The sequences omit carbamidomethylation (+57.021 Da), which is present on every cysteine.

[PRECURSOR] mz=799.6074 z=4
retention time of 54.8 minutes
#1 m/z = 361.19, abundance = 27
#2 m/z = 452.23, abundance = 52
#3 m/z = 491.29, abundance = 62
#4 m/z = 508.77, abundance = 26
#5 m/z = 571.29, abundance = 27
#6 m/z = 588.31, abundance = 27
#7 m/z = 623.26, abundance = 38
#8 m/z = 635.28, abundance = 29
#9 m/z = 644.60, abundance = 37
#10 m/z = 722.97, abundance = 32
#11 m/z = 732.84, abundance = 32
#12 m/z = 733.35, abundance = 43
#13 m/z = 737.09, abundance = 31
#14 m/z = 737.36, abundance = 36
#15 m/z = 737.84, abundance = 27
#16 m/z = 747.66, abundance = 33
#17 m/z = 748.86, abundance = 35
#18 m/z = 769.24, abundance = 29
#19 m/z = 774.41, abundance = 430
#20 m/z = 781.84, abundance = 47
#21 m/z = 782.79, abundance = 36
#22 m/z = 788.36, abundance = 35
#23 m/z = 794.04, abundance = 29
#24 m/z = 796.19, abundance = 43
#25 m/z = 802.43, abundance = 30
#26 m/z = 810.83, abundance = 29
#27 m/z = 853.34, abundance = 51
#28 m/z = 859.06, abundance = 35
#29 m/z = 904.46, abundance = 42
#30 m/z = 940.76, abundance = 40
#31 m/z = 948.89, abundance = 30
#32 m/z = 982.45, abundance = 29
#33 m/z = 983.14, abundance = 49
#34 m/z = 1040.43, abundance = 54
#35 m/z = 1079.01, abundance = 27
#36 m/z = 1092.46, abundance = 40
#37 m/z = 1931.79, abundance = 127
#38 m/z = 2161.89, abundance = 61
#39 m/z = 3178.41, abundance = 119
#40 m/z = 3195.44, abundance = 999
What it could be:
1. SYKDEPAAHWTCDGSPEFTLEPADKTSR | fairly high
PTMs: only the fixed ones; Monoisotopic mass: 3194.4251 Da; Precursor error: -7.7 ppm; Explained intensity: 34%
Explained peaks: 774.41 = y_7, 1931.79 = b_17, 491.29 = y_4, 2161.89 = b_19-H2O, 452.23 = y_8 2+, 853.34 = b_15 2+, 623.26 = b_5, 644.60 = b_17 3+, 737.36 = y_13-NH3 2+, 635.28 = b_11-NH3 2+, 982.45 = y_26 3+, 361.19 = b_3-H2O, 588.31 = y_5-H2O, 508.77 = y_9 2+

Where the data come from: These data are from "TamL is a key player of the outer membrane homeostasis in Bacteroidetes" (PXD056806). The specimen is from Flavobacterium johnsoniae. The sample: medium: CYE medium. Proteolysis was carried out with trypsin. The instrument used was timsTOF Pro.